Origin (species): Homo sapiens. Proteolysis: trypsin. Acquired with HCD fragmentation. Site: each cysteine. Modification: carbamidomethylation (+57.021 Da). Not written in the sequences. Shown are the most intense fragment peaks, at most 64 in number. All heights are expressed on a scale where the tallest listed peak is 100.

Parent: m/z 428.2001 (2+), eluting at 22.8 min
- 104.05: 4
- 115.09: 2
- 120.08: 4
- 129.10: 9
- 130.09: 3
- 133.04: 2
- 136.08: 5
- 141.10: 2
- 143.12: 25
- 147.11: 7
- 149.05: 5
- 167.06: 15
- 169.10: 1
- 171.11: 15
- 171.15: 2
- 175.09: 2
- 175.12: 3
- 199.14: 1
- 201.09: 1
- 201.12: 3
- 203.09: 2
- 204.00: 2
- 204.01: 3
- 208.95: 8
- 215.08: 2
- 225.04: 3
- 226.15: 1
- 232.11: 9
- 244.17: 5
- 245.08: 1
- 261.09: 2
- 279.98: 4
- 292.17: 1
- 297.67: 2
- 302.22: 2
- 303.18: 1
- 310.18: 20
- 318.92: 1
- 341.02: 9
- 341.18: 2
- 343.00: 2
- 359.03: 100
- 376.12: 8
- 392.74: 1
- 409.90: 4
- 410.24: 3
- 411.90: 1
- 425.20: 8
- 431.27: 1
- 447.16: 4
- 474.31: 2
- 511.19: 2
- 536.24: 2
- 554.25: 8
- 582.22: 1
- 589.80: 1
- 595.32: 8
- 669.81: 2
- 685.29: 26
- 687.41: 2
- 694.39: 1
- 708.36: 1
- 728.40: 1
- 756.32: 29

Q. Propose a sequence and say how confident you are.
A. VAMEDYK
Confidence in the match: very strong, 99%
Could also be: none found

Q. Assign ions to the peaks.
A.
104.05: immonium M
129.10: y1-H2O
130.09: y1-NH3
136.08: immonium Y
143.12: a2
147.11: y1
171.11: b2
292.17: y2-H2O
310.18: y2
376.12: internal-MED
425.20: y3
447.16: internal-AMED
536.24: y4-H2O
554.25: y4
685.29: y5
756.32: y6

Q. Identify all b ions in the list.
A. b2.

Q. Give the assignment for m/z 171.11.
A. Peak m/z 171.11 -> b2: the first 2 residues (VA), charge 1+.

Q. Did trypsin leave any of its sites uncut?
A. Missed cleavages: none.